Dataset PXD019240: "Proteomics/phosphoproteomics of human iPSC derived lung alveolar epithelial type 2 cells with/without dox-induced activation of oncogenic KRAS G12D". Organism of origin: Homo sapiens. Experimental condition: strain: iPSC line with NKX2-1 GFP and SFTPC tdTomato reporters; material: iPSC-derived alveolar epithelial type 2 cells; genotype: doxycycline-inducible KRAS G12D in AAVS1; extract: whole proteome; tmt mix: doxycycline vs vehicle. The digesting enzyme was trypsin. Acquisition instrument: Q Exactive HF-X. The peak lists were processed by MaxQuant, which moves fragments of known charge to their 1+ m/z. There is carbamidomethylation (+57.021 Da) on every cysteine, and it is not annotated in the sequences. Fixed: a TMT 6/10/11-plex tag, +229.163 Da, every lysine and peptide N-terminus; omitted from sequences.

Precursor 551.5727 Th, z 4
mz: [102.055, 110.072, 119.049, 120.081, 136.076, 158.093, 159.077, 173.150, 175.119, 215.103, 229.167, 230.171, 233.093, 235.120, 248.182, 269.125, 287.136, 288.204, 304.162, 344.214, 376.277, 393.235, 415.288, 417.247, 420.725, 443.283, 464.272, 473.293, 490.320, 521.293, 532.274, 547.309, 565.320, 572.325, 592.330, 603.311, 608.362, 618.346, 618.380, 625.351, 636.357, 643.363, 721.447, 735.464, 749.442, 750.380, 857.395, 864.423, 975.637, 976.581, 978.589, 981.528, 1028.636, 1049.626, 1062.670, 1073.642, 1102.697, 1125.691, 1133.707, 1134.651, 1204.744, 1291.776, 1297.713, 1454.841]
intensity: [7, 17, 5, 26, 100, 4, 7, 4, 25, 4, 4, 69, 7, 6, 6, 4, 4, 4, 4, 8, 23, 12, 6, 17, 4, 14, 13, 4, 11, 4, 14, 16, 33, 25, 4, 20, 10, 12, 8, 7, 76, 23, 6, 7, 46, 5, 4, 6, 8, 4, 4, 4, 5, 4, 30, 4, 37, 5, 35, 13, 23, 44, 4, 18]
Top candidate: YATALYSAASKQNK
Chance of being right: 99%
Modified residues: only the fixed ones | Cleavages seen: 13 of 13 | Stretches of unproven order: none
Fragment annotation:
- imm(Y), 136.076
- int(SA), 159.077
- tag ion, 230.171
- y1, 376.277
- b1, 393.235
- b2, 464.272
- y2-17, 473.293
- y2, 490.320
- b3, 565.320
- a4, 608.362
- b4-18, 618.346
- y3, 618.380
- b4, 636.357
- a5, 721.447
- b5, 749.442
- y4, 975.637
- b7-18, 981.528
- y5, 1062.670
- y6, 1133.707
- y7, 1204.744
- y8, 1291.776
- y9, 1454.841